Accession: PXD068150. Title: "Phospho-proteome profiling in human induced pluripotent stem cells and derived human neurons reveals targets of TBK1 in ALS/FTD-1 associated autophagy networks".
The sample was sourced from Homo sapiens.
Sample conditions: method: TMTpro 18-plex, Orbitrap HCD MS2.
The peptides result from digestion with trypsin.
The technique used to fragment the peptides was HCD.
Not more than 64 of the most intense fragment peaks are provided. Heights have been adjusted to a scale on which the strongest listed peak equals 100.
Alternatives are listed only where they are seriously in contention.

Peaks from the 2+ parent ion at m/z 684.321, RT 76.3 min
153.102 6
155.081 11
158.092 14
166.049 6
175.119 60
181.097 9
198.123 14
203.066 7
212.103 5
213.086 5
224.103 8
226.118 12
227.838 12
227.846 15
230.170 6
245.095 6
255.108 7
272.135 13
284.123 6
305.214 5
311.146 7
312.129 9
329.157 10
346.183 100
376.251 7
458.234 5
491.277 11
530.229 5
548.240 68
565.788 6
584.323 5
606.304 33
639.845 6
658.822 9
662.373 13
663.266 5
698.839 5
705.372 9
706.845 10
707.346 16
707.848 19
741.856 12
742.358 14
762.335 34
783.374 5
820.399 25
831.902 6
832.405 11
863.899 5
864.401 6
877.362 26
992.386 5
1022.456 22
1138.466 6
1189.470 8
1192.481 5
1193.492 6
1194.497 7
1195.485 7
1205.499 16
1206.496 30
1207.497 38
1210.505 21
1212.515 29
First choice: (tmtpro)-ADDVDSDGNR
Certainty: 0.99
Alternatives: none
PTMs: a TMTpro tag on the N-terminus
Monoisotopic mass: 1366.6285 Da
Matched intensity: 49%
Observed mass: 1366.627 Da
Order not shown by the fragments: S6-D7, G8-N9
Fragment assignments: 158.092 -> y1-NH3, 175.119 -> y1, 203.066 -> int(DS), 272.135 -> y2-NH3, 305.214 -> cleaved tag, 329.157 -> y3-NH3, 346.183 -> y3, 376.251 -> b1, 491.277 -> b2, 530.229 -> y5-H2O, 548.240 -> y5, 606.304 -> b3, 663.266 -> y6, 705.372 -> b4, 762.335 -> y7, 820.399 -> b5, 877.362 -> y8, 992.386 -> y9, 1022.456 -> b7